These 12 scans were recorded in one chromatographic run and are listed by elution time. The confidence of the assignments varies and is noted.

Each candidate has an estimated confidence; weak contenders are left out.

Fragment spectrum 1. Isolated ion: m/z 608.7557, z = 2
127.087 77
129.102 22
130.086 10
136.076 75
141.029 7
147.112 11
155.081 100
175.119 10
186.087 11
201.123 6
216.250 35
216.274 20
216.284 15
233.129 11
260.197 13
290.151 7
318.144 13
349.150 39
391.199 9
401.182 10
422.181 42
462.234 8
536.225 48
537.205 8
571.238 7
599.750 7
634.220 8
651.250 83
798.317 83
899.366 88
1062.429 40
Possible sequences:
#1 GPYTFNN[Deamidated]C[Carbamidomethyl]SR (low, 55%)
#2 GPYTFN[Deamidated]NC[Carbamidomethyl]SR (low, 45%)
Same sequence; the site is what is uncertain.
Ion assignments (first sequence):
| m/z | ion |
|---|---|
| 127.087 | a2 |
| 136.076 | imm. Y |
| 155.081 | b2 |
| 175.119 | y1 |
| 290.151 | a3 |
| 318.144 | b3 |
| 401.182 | b4-H2O |
| 422.181 | y3 |
| 537.205 | y4 |
| 571.238 | y9-H2O^2+ |
| 599.750 | precursor-H2O^2+ |
| 634.220 | y5-NH3 |
| 651.250 | y5 |
| 798.317 | y6 |
| 899.366 | y7 |
| 1062.429 | y8 |

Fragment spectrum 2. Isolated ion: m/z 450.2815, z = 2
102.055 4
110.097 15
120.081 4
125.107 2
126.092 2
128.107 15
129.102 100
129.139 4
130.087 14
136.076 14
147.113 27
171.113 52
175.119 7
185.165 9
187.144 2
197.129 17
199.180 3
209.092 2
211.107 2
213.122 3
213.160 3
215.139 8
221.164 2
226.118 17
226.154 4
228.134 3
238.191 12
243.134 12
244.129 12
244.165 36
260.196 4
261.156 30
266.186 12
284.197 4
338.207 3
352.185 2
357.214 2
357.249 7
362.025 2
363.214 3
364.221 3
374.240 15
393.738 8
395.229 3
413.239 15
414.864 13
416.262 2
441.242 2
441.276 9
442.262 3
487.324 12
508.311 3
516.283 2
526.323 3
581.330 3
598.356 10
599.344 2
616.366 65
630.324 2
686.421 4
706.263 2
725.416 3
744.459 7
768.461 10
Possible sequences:
#1 [Acetyl]-LKELLNK (low, 60%)
#2 [Acetyl]-IKEIINK (very low, 20%)
#3 [Acetyl]-LKEIINK (very low, 5%)
The sequence fits with Ile and with Leu.
Ion assignments (first sequence):
| m/z | ion |
|---|---|
| 102.055 | imm. E |
| 128.107 | a1 |
| 129.102 | y1-H2O |
| 130.087 | y1-NH3 |
| 147.113 | y1 |
| 215.139 | int. EL-CO |
| 228.134 | int. LN |
| 243.134 | int. EL |
| 244.129 | y2-NH3 |
| 244.165 | y4^2+ |
| 261.156 | y2 |
| 266.186 | b2-H2O |
| 284.197 | b2 |
| 357.214 | y3-NH3 |
| 364.221 | y6-NH3^2+ |
| 374.240 | y3 |
| 395.229 | b3-H2O |
| 413.239 | b3 |
| 441.276 | precursor-H2O^2+ |
| 487.324 | y4 |
| 508.311 | b4-H2O |
| 526.323 | b4 |
| 598.356 | y5-H2O |
| 599.344 | y5-NH3 |
| 616.366 | y5 |
| 744.459 | y6 |

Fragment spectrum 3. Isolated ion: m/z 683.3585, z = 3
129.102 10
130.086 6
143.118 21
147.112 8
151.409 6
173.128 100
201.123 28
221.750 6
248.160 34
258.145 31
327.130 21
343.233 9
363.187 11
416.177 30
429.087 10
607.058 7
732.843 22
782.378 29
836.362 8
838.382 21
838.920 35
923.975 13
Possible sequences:
#1 SIGILVDQNTSKEEGIDTK with an M+1 precursor (high, 90%)
Order not shown by the fragments: S1-I2, D7-I16
Ion assignments:
| m/z | ion |
|---|---|
| 129.102 | y1-H2O |
| 130.086 | y1-NH3 |
| 147.112 | y1 |
| 173.128 | a2 |
| 201.123 | b2 |
| 248.160 | y2 |
| 258.145 | b3 |
| 363.187 | y3 |
| 732.843 | y13^2+ |
| 782.378 | y14^2+ |
| 838.920 | y15^2+ |
| 923.975 | y17^2+ |

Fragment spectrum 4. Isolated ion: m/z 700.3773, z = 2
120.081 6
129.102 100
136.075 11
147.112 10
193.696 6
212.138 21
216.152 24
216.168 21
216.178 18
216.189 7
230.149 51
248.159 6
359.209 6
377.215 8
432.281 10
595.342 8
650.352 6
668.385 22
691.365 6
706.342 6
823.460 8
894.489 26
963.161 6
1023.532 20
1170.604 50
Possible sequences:
#1 TKFEAEVYALTK (very high, 99%)
Order not shown by the fragments: T1-K2, A9-L10
Ion assignments:
| m/z | ion |
|---|---|
| 120.081 | imm. F |
| 129.102 | y1-H2O |
| 136.075 | imm. Y |
| 147.112 | y1 |
| 212.138 | b2-H2O |
| 230.149 | b2 |
| 248.159 | y2 |
| 359.209 | b3-H2O |
| 377.215 | b3 |
| 432.281 | y4 |
| 595.342 | y5 |
| 691.365 | precursor-H2O^2+ |
| 706.342 | b6 |
| 823.460 | y7 |
| 894.489 | y8 |
| 1023.532 | y9 |
| 1170.604 | y10 |

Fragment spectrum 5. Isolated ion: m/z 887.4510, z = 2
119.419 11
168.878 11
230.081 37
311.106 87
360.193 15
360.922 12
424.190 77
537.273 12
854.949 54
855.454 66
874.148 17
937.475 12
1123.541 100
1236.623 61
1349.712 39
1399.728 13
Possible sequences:
#1 YM[Oxidation]ILLGEVGGREEYK with an M+1 precursor (high, 90%)
Order not shown by the fragments: Y1-M2, G6-E7, V8-K15
Ion assignments:
| m/z | ion |
|---|---|
| 311.106 | b2 |
| 360.193 | b3-CH4SO |
| 424.190 | b3 |
| 537.273 | b4 |
| 854.949 | precursor-CH4SO^2+ |
| 855.454 | precursor-CH4SO^2+ M+1 |
| 937.475 | y8 |
| 1123.541 | y10 |
| 1236.623 | y11 |
| 1349.712 | y12 |
| 1399.728 | b13-CH4SO |

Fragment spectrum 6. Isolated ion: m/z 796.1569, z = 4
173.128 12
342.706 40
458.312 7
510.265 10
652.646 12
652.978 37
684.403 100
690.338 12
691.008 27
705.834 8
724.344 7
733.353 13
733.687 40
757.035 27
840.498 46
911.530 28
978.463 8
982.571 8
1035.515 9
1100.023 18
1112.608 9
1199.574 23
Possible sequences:
#1 SLATHPASTTHQQLSHEELEAAGVPEGLIR with an M+2 precursor (low, 45%)
#2 SLATHPASTTHQ[Deamidated]QLSHEELEAAGVPEGLIR with an M+1 precursor (very low, 20%)
#3 SLATHPASTTHQQ[Deamidated]LSHEELEAAGVPEGLIR with an M+1 precursor (very low, 20%)
The 1 Da shift has two readings: isotope or deamidation.
Ion assignments (first sequence):
| m/z | ion |
|---|---|
| 173.128 | a2 |
| 342.706 | y6^2+ |
| 458.312 | y4 |
| 510.265 | b5 |
| 652.646 | b18^3+ |
| 652.978 | b18^3+ M+1 |
| 684.403 | y6 |
| 690.338 | b19^3+ |
| 733.353 | b20^3+ |
| 733.687 | b20^3+ M+1 |
| 757.035 | b21^3+ |
| 840.498 | y8 |
| 911.530 | y9 |
| 978.463 | b18^2+ |
| 982.571 | y10 |

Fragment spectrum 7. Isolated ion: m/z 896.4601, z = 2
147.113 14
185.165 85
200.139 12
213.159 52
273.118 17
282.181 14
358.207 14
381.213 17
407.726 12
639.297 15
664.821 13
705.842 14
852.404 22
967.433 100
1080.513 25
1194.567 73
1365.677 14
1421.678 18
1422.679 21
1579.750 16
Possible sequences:
#1 VISAGGININ[Deamidated]NVEEYAK (high, 95%)
Order not shown by the fragments: V1-I2, S3-A4, G5-I7, N11-V12, Y15-A16
Ion assignments:
| m/z | ion |
|---|---|
| 147.113 | y1 |
| 185.165 | a2 |
| 200.139 | y2-H2O |
| 213.159 | b2 |
| 273.118 | int. SAGG |
| 282.181 | b3-H2O |
| 381.213 | y3 |
| 639.297 | y5 |
| 852.404 | y7 |
| 967.433 | y8 |
| 1080.513 | y9 |
| 1194.567 | y10 |
| 1421.678 | y13 |
| 1422.679 | y13 M+1 |
| 1579.750 | y15 |

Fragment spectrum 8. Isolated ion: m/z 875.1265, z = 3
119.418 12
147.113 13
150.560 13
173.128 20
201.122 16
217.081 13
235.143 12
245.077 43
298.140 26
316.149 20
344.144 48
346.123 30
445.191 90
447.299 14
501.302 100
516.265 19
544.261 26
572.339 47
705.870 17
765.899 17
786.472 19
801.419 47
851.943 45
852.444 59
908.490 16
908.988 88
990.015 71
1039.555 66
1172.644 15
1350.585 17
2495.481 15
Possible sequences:
#1 VTDEVVYLTATQEEEKTIAPASVK with an M+2 precursor (very high, 99%)
Order not shown by the fragments: V1-T2, T11-E13, E14-K16, T17-I18, P20-V23
Ion assignments:
| m/z | ion |
|---|---|
| 147.113 | y1 |
| 173.128 | a2 |
| 201.122 | b2 |
| 217.081 | int. TD |
| 245.077 | int. DE |
| 298.140 | b3-H2O |
| 316.149 | b3 |
| 344.144 | int. DEV |
| 346.123 | int. TDE |
| 445.191 | b4 |
| 501.302 | y5 |
| 516.265 | a5 |
| 544.261 | b5 |
| 572.339 | y6 |
| 765.899 | y14^2+ |
| 786.472 | y8 |
| 801.419 | y15^2+ |
| 851.943 | y16^2+ |
| 852.444 | y16^2+ M+1 |
| 908.490 | y17^2+ |
| 908.988 | y17^2+ M+1 |
| 990.015 | y18^2+ |
| 1039.555 | y19^2+ |
| 1172.644 | y11 |

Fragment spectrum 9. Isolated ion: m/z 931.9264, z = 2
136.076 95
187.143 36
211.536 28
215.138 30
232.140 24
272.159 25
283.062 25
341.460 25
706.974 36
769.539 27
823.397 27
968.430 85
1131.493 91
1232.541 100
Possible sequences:
#1 TLGMEVTYLYTDEN[Deamidated]GR (high, 85%)
Order not shown by the fragments: T1-L2, M4-V6, L9-N14, G15-R16
Ion assignments:
| m/z | ion |
|---|---|
| 136.076 | imm. Y |
| 187.143 | a2 |
| 215.138 | b2 |
| 232.140 | y2 |
| 272.159 | b3 |
| 968.430 | y8 |
| 1131.493 | y9 |
| 1232.541 | y10 |

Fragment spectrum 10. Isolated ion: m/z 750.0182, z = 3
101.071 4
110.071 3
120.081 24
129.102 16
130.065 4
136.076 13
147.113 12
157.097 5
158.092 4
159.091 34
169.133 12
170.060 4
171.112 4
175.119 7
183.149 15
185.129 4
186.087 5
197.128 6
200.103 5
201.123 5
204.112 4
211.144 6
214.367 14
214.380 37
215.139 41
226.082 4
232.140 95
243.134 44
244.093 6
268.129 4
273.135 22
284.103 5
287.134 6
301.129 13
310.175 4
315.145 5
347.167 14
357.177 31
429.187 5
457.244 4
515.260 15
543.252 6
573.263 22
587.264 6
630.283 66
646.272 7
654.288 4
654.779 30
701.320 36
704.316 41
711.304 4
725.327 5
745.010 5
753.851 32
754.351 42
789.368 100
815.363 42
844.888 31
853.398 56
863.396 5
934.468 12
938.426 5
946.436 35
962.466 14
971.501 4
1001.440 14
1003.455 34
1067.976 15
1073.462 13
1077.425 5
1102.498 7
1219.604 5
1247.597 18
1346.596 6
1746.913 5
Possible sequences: none found

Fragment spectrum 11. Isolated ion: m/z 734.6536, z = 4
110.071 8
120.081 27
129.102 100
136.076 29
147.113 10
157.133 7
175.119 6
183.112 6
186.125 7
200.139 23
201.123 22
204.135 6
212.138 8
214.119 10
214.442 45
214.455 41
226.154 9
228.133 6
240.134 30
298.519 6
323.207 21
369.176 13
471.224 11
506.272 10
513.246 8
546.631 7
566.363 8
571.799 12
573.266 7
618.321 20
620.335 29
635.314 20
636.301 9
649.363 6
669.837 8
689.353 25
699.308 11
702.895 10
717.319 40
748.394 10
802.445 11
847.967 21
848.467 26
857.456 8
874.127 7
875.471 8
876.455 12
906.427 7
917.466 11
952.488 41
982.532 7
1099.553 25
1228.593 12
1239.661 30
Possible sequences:
#1 LAKPDNFAIVLDHFIPPKDIASANQAK with an M+2 precursor (high, 90%)
Order not shown by the fragments: L1-A8, V10-L11, H13-I15, P16-K18, S22-A26
Ion assignments:
| m/z | ion |
|---|---|
| 110.071 | imm. H |
| 120.081 | imm. F |
| 129.102 | y1-H2O |
| 147.113 | y1 |
| 157.133 | a2 |
| 200.139 | y2-H2O |
| 201.123 | y2-NH3 |
| 323.207 | int. PPK |
| 513.246 | int. LDHF |
| 618.321 | y6 |
| 620.335 | y12^2+ |
| 649.363 | b12^2+ |
| 689.353 | y7 |
| 802.445 | y8 |
| 847.967 | b15^2+ |
| 848.467 | b15^2+ M+1 |
| 857.456 | b8 |
| 876.455 | y16^2+ |
| 917.466 | y9 |
| 982.532 | y18^2+ |
| 1239.661 | y12 |

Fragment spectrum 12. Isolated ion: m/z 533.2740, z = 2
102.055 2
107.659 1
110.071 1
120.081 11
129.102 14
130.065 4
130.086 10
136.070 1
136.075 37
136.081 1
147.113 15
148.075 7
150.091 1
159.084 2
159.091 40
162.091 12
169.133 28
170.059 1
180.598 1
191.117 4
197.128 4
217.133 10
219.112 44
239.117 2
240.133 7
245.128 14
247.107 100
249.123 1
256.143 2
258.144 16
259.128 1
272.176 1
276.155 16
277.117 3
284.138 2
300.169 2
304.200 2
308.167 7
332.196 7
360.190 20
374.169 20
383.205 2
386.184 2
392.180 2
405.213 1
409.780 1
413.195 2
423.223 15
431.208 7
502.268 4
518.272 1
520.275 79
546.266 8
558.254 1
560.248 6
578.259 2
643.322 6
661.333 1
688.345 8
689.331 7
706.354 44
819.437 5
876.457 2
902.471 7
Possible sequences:
#1 [Delta:H(2)C(2)]-YGIWPFEK (high, 90%)
Order not shown by the fragments: none
Ion assignments:
| m/z | ion |
|---|---|
| 102.055 | imm. E |
| 120.081 | imm. F |
| 129.102 | y1-H2O |
| 130.086 | y1-NH3 |
| 136.075 | imm. Y |
| 147.113 | y1 |
| 159.091 | imm. W |
| 162.091 | a1 |
| 217.133 | int. PF-CO |
| 219.112 | a2 |
| 245.128 | int. PF |
| 247.107 | b2 |
| 249.123 | int. FE-CO |
| 256.143 | int. WP-CO |
| 258.144 | y2-H2O |
| 259.128 | y2-NH3 |
| 272.176 | int. IW-CO |
| 276.155 | y2 |
| 277.117 | int. FE |
| 284.138 | int. WP |
| 300.169 | int. IW |
| 332.196 | a3 |
| 360.190 | b3 |
| 374.169 | int. PFE |
| 405.213 | y3-H2O |
| 423.223 | y3 |
| 431.208 | int. WPF |
| 502.268 | y4-H2O |
| 518.272 | a4 |
| 520.275 | y4 |
| 546.266 | b4 |
| 560.248 | int. WPFE |
| 643.322 | b5 |
| 688.345 | y5-H2O |
| 689.331 | y5-NH3 |
| 706.354 | y5 |
| 819.437 | y6 |
| 876.457 | y7 |

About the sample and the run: The sample analysed here came from Nautilia sp. PV-1. Conditions of this sample: strain: PV-1; material: cells; genome: NZ_CP026530. Proteolysis: trypsin. Spectra from Q Exactive HF.